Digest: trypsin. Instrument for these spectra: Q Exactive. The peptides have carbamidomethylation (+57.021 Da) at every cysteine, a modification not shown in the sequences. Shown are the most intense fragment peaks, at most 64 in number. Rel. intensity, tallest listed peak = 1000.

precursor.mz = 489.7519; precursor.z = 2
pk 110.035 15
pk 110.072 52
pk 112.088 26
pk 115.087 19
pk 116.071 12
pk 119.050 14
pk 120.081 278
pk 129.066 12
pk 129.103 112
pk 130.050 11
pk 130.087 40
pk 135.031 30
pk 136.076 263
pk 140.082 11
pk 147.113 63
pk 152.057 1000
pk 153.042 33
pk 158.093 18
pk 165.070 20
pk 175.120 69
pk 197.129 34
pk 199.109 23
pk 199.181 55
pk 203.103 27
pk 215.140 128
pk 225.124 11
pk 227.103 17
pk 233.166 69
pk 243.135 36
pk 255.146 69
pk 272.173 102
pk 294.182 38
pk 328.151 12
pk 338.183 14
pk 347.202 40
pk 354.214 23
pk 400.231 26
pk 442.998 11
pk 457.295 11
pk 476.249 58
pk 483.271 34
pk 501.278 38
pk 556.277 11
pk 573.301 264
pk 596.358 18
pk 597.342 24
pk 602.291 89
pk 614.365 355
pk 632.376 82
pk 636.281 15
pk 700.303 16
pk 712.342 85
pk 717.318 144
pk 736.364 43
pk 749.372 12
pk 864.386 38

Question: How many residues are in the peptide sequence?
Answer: It has 8 residues.

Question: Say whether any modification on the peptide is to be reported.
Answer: No, none to report.

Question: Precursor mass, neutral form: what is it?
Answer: Neutral mass: 977.489 Da; formula: (m/z − 1.00728) × 2.

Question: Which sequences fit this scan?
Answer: ELYPETAR
Assignment confidence: very strong

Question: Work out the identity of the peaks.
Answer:
- 112.088: imm. R-NH3
- 136.076: imm. Y
- 158.093: y1-NH3
- 175.120: y1
- 215.140: a2
- 225.124: b2-H2O
- 243.135: b2
- 328.151: internal-PET
- 347.202: y3
- 476.249: y4
- 556.277: y5-NH3
- 573.301: y5
- 736.364: y6

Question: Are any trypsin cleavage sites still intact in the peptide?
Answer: None present.

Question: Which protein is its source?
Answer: Major facilitator superfamily (MFS) profile domain-containing protein (HMPREF9195_01655, A0AA87NRJ3, Treponema medium), residues 368 to 375.